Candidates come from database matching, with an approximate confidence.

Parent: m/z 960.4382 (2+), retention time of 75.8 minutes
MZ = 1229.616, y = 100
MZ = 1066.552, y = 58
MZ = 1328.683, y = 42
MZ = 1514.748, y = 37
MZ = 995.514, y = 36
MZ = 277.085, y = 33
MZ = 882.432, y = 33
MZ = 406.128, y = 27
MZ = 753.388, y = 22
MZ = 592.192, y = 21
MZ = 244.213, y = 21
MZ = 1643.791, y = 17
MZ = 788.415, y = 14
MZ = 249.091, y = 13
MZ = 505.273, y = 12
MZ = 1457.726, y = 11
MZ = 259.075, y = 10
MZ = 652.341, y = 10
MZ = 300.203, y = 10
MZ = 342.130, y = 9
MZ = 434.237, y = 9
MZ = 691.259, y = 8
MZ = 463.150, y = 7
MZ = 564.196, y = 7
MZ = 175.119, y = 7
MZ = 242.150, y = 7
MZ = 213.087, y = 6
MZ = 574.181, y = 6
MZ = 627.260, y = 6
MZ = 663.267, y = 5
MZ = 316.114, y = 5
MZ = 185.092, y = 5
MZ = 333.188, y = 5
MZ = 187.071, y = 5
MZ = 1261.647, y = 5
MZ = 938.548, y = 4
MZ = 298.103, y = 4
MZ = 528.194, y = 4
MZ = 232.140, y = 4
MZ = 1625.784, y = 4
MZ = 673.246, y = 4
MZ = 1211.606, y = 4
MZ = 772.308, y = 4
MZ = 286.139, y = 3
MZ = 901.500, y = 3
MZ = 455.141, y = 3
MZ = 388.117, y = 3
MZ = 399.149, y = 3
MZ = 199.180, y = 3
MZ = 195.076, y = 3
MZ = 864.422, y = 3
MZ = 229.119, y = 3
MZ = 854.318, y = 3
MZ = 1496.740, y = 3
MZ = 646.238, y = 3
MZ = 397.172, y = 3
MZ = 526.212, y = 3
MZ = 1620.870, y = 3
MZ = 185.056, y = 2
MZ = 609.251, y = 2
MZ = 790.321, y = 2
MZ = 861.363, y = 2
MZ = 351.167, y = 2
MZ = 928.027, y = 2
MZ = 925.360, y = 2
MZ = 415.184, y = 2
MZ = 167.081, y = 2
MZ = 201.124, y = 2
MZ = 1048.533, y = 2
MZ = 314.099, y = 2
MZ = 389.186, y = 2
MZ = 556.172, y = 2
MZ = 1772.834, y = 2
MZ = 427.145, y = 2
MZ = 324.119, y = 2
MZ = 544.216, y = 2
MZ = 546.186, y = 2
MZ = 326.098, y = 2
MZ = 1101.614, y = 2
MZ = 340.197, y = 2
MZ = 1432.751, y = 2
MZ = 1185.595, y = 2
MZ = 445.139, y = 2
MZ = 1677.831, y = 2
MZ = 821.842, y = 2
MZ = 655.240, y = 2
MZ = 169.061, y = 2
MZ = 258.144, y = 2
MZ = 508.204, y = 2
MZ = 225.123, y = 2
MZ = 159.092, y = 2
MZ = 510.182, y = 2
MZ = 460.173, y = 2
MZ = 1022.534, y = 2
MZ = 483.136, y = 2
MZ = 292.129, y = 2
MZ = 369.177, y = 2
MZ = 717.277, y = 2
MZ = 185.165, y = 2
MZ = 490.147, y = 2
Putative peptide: M(ox)EEGEVYALETFATTGR
Confidence: very strong, 99%
Competing matches: none in contention
PTMs: oxidation on M1
Molecular formula: C82H126N20O31S
Precursor error: -0.0 ppm
Share of listed intensity explained: 81%
Bonds covered: 16 of 16
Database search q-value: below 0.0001
Protein: Methionine aminopeptidase 2 (EHI_126880, C4LWW4)
Organism: Entamoeba histolytica
Precursor neutral mass: 1918.862 Da
Stretches of unproven order: none
Interpreted peaks: internal EG-H2O at 169.06; y1 at 175.12; internal EG at 187.07; internal EV-CO at 201.12; b2-CH4SO at 213.09; internal EV at 229.12; y2 at 232.14; a2 at 249.09; b2-H2O at 259.08; b2 at 277.09; internal GEV at 286.14; internal EEG-H2O at 298.10; internal EEG at 316.11; y3 at 333.19; b3-CH4SO at 342.13; b3-H2O at 388.12; b4-CH4SO at 399.15; b3 at 406.13; internal EGEV at 415.18; y4 at 434.24; b4-H2O at 445.14; b4 at 463.15; y5 at 505.27; b5-CH4SO at 528.19; a5 at 564.20; b5-H2O at 574.18; b5 at 592.19; b6-CH4SO at 627.26; y6 at 652.34; a6 at 663.27; b6-H2O at 673.25; b6 at 691.26; y7 at 753.39; b7-CH4SO at 790.32; b7 at 854.32; b8-CH4SO at 861.36; y8-H2O at 864.42; y8 at 882.43; b8 at 925.36; y9 at 995.51; y10-H2O at 1048.53; y10 at 1066.55; y11-H2O at 1211.61; y11 at 1229.62; y12 at 1328.68; y13 at 1457.73; y14-H2O at 1496.74; y14 at 1514.75; y15-H2O at 1625.78; y15 at 1643.79; y16 at 1772.83

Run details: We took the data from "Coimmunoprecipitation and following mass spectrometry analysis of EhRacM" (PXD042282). Source organism: Entamoeba histolytica HM-1:IMSS. The sample: strain: HM-1:IMSS; material: trophozoites; genotype: empty vector (pEhEx-HA mock); treatment: DSP crosslinking; medium: BIS medium; extract: anti-HA co-immunoprecipitation eluate. Proteins were cut into peptides with trypsin. Acquired on Orbitrap Fusion Lumos.